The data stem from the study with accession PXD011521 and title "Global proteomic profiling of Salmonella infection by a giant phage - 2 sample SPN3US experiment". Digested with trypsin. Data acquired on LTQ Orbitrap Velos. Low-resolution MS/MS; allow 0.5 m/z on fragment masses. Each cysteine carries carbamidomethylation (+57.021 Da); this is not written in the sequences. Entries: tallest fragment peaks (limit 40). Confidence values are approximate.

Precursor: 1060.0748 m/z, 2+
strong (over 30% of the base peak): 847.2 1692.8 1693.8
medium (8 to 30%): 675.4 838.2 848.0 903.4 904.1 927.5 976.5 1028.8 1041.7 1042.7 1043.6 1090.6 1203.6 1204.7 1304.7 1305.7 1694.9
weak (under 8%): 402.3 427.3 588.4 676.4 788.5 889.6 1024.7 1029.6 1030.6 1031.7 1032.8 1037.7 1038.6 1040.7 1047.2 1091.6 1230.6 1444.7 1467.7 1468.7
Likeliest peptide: LSIIPQYTLNSTLSWQVR (99%)
Mods: none | Elemental formula: C97H155N25O28 | Calculated mass: 2118.1473 Da | Precursor error: -5.8 ppm | Backbone bonds with an ion: 12 of 17 | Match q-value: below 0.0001 | Neutral mass: 2118.135 Da | Residues the ladder does not order: L1-I3, P5-Q6, Q16-R18
Ions assigned:
402.3,y3
588.4,y4
675.4,y5
788.5,y6
889.6,y7
976.5,y8
1090.6,y9
1203.6,y10
1304.7,y11
1467.7,y12
1692.8,y14
847.2,y14++
903.4,y15++
427.3,b4
1029.6,b9
1230.6,b11
1444.7,b13
838.2,y14-H2O++
676.4,y5 isotope
1030.6,b9 isotope
1091.6,y9 isotope
1305.7,y11 isotope
1468.7,y12 isotope
1693.8,y14 isotope